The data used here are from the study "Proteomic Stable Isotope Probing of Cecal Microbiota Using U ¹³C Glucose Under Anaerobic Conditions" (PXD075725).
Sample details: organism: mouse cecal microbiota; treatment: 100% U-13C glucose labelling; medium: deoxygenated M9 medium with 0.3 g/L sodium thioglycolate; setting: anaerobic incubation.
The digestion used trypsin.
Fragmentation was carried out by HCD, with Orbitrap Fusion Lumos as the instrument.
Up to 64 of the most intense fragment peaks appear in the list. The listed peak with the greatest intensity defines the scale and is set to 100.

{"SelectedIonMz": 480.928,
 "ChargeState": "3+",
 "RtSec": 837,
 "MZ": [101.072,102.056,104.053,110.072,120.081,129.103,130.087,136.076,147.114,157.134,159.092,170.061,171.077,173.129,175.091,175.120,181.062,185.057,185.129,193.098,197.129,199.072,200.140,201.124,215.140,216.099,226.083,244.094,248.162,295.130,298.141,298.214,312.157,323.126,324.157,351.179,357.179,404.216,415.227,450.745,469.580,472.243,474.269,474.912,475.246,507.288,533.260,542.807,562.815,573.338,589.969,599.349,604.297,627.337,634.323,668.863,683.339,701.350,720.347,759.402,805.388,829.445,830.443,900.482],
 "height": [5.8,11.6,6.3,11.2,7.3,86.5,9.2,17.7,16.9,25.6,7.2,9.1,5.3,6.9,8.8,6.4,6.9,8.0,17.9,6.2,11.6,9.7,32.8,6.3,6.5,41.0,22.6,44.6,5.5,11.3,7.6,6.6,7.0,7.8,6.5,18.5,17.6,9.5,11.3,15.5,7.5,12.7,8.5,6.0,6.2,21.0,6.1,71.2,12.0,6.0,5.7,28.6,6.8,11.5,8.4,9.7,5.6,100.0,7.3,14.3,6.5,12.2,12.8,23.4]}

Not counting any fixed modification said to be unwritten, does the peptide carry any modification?
None.

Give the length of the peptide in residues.
14 amino acid residues.

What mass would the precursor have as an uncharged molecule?
1439.762 Da, obtained as 3 × (m/z − 1.00728).

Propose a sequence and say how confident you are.
NEIAIAKPAEGAEK (0.99)

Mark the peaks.
y1 (147.11) | y4 (404.22) | y5 (533.26) | y6 (604.30) | y7 (701.35) | y7++ (351.18) | y8 (829.45) | y8++ (415.23) | y9 (900.48) | y9++ (450.75) | y10++ (507.29) | y11++ (542.81) | y12++ (599.35) | b2 (244.09) | b3 (357.18) | y1-H2O (129.10) | y1-NH3 (130.09) | y7-H2O (683.34) | b2-H2O (226.08) | a2 (216.10) | internal IA-CO (157.13) | internal IA (185.13) | internal AK (200.14) | internal PAE (298.14) | internal IAI (298.21) | immonium E (102.06) | y8 iso1 (830.44)

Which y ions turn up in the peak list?
y1, y4, y5, y6, y7, y8, y9, y10, y11 and y12.

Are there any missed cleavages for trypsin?
Missed cleavages: none.

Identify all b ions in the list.
b2 and b3.